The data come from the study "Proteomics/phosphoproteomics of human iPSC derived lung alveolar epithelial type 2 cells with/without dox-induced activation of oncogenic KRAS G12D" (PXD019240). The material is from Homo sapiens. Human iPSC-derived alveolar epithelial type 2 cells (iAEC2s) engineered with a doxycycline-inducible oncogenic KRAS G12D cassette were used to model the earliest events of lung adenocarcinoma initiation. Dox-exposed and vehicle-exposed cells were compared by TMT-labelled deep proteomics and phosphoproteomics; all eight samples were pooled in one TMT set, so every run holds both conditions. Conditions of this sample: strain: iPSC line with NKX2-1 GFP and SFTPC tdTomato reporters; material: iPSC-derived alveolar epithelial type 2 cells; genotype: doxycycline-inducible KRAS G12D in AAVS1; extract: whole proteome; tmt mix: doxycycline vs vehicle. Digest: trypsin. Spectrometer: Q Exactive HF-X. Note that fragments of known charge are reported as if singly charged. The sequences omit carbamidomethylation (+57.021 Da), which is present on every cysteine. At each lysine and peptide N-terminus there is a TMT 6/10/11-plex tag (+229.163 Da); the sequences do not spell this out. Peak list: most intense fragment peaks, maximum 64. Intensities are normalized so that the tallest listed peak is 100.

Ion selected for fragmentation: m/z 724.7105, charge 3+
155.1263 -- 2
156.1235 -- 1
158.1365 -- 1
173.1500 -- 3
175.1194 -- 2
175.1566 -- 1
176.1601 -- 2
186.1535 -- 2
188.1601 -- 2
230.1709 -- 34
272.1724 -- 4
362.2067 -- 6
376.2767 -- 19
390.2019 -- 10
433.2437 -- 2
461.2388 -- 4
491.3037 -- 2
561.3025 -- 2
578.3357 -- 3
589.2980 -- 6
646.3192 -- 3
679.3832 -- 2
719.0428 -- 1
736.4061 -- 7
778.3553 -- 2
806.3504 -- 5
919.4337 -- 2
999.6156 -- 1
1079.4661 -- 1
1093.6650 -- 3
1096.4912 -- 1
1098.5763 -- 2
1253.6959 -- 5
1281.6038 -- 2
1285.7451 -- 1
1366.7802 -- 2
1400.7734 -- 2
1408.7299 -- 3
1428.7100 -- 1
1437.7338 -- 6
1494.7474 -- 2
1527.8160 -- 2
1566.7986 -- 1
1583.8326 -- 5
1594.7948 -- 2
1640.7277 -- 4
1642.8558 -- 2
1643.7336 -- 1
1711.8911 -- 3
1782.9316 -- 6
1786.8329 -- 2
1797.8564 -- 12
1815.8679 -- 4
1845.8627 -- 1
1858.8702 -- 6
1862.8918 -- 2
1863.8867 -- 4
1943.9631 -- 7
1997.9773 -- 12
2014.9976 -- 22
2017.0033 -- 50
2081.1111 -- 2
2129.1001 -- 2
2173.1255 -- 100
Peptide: CAQGCICKGTSDK
Reliability: 0.99
Modified residues: only the fixed ones; Matched intensity: 33%; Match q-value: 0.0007; Source protein: Metallothionein-1X (MT1X, P80297); Position in protein: 44-56; Protein's organism: Homo sapiens; Order not fixed by the main ion series: none
Fragment ions: 376.2767 y1 +K | 491.3037 y2 +D | 578.3357 y3 +S | 679.3832 y4 +T | 736.4061 y5 +G | 1093.6650 y6 +K | 1253.6959 y7 +C | 1366.7802 y8 +I | 1583.8326 y10 +GC | 1711.8911 y11 +Q | 1782.9316 y12 +A | 390.2019 b1 +C | 461.2388 b2 +A | 589.2980 b3 +Q | 646.3192 b4 +G | 806.3504 b5 +C | 919.4337 b6 +I | 1079.4661 b7 +C | 1594.7948 b10 +KGT | 1566.7986 y10-NH3 | 362.2067 a1 | 433.2437 a2 | 561.3025 a3 | 778.3553 a5 | 719.0428 precursor-NH3 3+ | 230.1709 tag ion